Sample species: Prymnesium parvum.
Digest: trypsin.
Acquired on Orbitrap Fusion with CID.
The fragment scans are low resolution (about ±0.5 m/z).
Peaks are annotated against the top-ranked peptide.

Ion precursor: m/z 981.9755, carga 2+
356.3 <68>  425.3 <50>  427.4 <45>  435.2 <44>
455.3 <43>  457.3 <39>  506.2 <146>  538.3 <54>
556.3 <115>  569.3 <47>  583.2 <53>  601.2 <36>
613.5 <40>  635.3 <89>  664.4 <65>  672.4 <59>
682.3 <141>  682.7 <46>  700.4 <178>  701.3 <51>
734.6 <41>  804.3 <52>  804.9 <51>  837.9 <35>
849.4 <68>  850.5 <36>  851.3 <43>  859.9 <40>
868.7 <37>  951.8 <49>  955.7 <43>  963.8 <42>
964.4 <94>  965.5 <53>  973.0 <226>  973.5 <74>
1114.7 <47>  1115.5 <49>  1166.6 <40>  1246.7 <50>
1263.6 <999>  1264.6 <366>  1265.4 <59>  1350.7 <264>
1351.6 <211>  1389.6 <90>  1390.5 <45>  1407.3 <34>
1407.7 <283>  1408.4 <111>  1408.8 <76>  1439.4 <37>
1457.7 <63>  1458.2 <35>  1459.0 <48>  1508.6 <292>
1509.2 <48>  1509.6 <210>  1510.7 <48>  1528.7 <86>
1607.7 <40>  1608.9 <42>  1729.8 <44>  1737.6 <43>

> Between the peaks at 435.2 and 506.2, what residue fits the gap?
The gap equals 71.0 and corresponds to alanine (A), which has a residue mass of 71.0.

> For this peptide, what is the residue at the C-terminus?
Residue: lysine (K).

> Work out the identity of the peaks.
* 435.2 = y4
* 506.2 = y5 +A
* 635.3 = y6 +E
* 849.4 = y8 +DV
* 1166.6 = y11 +STE
* 1263.6 = y12 +P
* 1350.7 = y13 +S
* 1407.7 = y14 +G
* 1508.6 = y15 +T
* 1607.7 = y16 +V
* 804.3 = y16++
* 356.3 = b3 +IIE
* 455.3 = b4 +V
* 556.3 = b5 +T
* 613.5 = b6 +G
* 700.4 = b7 +S
* 1114.7 = b11
* 1457.7 = b14 +DVE
* 1528.7 = b15 +A
* 1729.8 = b17 +SN
* 1389.6 = y14-H2O
* 538.3 = b5-H2O
* 682.3 = b7-H2O
* 427.4 = a4
* 672.4 = a7
* 973.0 = precursor-H2O++
* 701.3 = b7 M+1
* 850.5 = y8 M+1
* 1264.6 = y12 M+1
* 1351.6 = y13 M+1
* 1608.9 = y16 M+1

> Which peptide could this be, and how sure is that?
- IIEVTGSPSTEDVEASNSK | near certain, 99%

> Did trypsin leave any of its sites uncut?
No.

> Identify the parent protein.
Mitogen-activated protein kinase (AB1Y20_002178, A0AB34J770), residues 233 to 251.

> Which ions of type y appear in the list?
y4, y5, y6, y8, y11, y12, y13, y14, y15 and y16.